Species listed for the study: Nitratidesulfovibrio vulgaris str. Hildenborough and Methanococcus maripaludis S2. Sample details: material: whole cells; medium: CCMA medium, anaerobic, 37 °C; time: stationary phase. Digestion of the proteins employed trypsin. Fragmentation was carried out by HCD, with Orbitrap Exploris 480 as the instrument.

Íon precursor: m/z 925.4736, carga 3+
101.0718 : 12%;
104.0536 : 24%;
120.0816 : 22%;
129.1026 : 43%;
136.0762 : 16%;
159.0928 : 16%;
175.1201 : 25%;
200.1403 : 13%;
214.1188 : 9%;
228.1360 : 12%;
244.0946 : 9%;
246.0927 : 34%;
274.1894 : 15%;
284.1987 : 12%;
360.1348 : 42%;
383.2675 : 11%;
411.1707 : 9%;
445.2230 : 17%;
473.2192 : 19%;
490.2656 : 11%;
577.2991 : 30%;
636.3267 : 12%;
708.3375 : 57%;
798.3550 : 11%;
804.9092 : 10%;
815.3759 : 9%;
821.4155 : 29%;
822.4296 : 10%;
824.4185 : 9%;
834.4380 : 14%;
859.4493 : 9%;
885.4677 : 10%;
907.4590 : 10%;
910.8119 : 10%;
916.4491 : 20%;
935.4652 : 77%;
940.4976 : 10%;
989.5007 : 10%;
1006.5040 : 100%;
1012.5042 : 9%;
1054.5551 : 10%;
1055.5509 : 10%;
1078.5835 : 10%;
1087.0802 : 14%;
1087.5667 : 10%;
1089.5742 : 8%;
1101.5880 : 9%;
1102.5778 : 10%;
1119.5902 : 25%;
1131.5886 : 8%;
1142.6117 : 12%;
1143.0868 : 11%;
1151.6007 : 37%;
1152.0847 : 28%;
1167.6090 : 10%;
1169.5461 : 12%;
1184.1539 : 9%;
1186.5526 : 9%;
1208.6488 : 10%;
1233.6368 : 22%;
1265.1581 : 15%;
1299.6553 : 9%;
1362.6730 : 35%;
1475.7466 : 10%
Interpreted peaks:
mz,ion
175.12,y1
274.19,y2
490.27,y4
577.30,y5
708.34,y6
821.42,y7
935.47,y8
1006.50,y9
1119.59,y10
1233.64,y11
1362.67,y12
1475.75,y13
1087.08,y19(2+)
1151.60,y20(2+)
1265.16,y22(2+)
246.09,b2
360.13,b3
473.22,b4
815.38,b7
1186.55,b10
1299.66,b11
1143.09,b20(2+)
1101.59,y10-H2O
1102.58,y10-NH3
798.36,b7-NH3
1169.55,b10-NH3
445.22,a4
200.14,NI-CO internal
214.12,NV internal
228.14,NI internal
244.09,EN internal
101.07,imm(Q)
104.05,imm(M)
Peptide: MNNIENVDQKLIENLANLMSSEVR
Match probability: 0.99
Precursor mass error: +9.0 ppm
Explained intensity: 66%
Bonds covered: 18 of 23
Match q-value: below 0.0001
Organism: Methanococcus maripaludis
Measured neutral mass: 2773.399 Da